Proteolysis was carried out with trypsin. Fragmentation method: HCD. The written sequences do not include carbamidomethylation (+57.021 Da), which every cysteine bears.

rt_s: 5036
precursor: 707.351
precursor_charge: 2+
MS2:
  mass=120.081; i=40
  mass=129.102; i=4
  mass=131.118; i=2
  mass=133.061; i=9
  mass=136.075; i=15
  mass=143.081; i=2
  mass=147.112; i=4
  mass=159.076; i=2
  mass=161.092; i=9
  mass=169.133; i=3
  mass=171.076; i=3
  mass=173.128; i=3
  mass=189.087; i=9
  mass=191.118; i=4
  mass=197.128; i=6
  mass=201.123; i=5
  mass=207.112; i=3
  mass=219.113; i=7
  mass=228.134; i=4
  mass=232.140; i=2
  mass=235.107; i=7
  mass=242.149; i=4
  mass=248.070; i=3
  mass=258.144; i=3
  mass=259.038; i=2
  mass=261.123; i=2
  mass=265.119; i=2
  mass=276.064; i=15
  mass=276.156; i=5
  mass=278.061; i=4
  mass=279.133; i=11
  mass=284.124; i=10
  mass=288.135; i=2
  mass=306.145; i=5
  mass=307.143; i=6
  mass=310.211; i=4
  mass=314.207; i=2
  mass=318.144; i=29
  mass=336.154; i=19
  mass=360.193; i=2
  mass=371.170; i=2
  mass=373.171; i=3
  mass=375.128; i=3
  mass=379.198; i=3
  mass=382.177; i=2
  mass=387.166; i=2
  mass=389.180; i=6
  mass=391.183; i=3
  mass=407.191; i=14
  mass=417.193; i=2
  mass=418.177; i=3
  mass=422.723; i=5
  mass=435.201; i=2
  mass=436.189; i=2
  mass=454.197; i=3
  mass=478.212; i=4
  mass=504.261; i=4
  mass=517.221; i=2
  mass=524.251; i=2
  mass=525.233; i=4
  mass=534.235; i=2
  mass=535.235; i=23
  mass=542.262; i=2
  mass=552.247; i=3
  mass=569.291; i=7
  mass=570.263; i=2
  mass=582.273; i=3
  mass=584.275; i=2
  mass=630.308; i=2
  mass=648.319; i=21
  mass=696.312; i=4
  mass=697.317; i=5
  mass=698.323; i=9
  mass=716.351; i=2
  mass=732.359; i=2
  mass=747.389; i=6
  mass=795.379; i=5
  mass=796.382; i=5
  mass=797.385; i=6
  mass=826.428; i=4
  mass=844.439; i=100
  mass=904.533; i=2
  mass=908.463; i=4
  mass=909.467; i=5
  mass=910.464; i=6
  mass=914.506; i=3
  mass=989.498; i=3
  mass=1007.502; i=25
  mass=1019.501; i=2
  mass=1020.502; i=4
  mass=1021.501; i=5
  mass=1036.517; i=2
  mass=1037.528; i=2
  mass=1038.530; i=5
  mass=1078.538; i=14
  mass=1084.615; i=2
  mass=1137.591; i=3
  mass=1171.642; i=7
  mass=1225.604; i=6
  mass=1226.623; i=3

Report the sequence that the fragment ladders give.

The 2+ precursor at m/z 707.351 corresponds to a neutral mass of 1412.687 Da.

y ladder (C-terminus first), start = water + proton (19.018):
y1 147.112: +128.094 = K
y2 276.156: +129.044 = E
y3 391.183: +115.027 = D
y4 478.212: +87.029 = S
y5 535.235: +57.023 = G
y6 648.319: +113.084 = L/I
y7 747.389: +99.070 = V
y8 844.439: +97.050 = P
y9 1007.502: +163.063 = Y
y10 1078.538: +71.036 = A
y11 1225.604: +147.066 = F
From the last y ion to the whole peptide (MH+): 188.09 = a gap, perhaps S + T

Start at 1.007 (a proton) and follow the b series from the N-terminus:
b2 189.087: +188.080 = a gap, perhaps G + M, or S + T
b3 336.154: +147.067 = F
b4 407.191: +71.037 = A

Result: [gap 188.080]FAYPVLGSDEK, incomplete where a mass is shown. Mass does not tell L from I, so L stands for either.

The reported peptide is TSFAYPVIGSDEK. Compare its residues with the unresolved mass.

TS weighs 188.080, for the gap of 188.080.
Whole peptide: calculated 1412.682 Da, measured 1412.687.

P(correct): 0.99
Fragment ions: 120.081 is F immonium | 129.102 is y1-H2O | 136.075 is Y immonium | 147.112 is y1 | 161.092 is a2 | 169.133 is internal PV-CO | 171.076 is b2-H2O | 189.087 is b2 | 191.118 is internal FA-CO | 197.128 is internal PV | 207.112 is internal SF-CO | 219.113 is internal FA | 235.107 is internal SF | 258.144 is y2-H2O | 261.123 is internal YP | 276.156 is y2 | 288.135 is internal SFA-H2O | 306.145 is internal SFA | 310.211 is internal PVI | 318.144 is b3-H2O | 336.154 is b3 | 360.193 is internal YPV | 373.171 is y3-H2O | 379.198 is a4 | 382.177 is internal FAY | 389.180 is b4-H2O | 391.183 is y3 | 407.191 is b4 | 422.723 is y8 2+ | 478.212 is y4 | 517.221 is y5-H2O | 535.235 is y5 | 552.247 is b5-H2O | 569.291 is internal PVIGSD | 630.308 is y6-H2O | 648.319 is y6 | 747.389 is y7 | 826.428 is y8-H2O | 844.439 is y8 | 989.498 is y9-H2O | 1007.502 is y9 | 1078.538 is y10 | 1225.604 is y11